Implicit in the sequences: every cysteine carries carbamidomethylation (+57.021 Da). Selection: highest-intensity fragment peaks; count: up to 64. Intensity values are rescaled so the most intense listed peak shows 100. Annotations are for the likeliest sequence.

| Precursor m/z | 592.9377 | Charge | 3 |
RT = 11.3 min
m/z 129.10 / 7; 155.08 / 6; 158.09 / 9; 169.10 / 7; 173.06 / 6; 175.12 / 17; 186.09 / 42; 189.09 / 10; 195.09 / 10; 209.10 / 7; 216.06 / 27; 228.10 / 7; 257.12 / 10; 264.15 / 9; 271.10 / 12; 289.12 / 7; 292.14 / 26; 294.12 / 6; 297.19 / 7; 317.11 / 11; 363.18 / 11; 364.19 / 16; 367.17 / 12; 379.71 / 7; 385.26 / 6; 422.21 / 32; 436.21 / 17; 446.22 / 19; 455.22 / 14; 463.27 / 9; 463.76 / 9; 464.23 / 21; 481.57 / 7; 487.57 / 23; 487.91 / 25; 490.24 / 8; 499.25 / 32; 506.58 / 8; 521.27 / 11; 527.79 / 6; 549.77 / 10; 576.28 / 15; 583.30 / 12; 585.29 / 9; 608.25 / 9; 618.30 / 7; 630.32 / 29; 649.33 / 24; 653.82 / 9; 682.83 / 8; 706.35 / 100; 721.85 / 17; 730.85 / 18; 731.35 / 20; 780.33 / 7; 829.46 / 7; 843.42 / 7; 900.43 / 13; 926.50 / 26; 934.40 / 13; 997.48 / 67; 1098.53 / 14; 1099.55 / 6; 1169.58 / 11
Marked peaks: 175.12: y1 +R; 521.27: y5; 649.33: y7 +GA; 706.35: y8 +G; 843.42: y9 +H; 422.21: y9^2; 900.43: y10 +G; 997.48: y11 +P; 499.25: y11^2; 1098.53: y12 +T; 549.77: y12^2; 585.29: y13^2 +A; 653.82: y14^2 +H; 730.85: y16^2 +PG; 487.57: y16^3; 216.06: b2 +[Carbamyl]-GD; 317.11: b3 +T; 608.25: b6 +PGH; 780.33: b8 +AT; 934.40: b10 +PG; 158.09: y1-NH3; 490.24: y11-H2O^2; 576.28: y13-H2O^2; 721.85: y16-H2O^2; 289.12: a3; 155.08: int PG; 186.09: int GGA; 189.09: int TS; 195.09: int GH; 209.10: int HA; 292.14: int PGH; 363.18: int PGHA; 367.17: int GHAT; 464.23: int PGHAT; 487.91: y16^3 13C; 731.35: y16^2 13C
Candidate: [Carbamyl]-GDTPGHATPGHGGATSSAR (prob. 0.99)
Protein: Splicing factor 3B subunit 1 (SF3B1, O75533)
Protein positions: 271-289
Protein's organism: Homo sapiens

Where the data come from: The analysed material came from Homo sapiens. Sample details: clinical group: histologically normal; time: adult; material: monocytes; extract: basic reversed-phase peptide fractionation; method: basic reversed-phase fractionation, LTQ Orbitrap Elite; fraction: 07. Proteins were subjected to digestion with trypsin. Precursors were fragmented using HCD.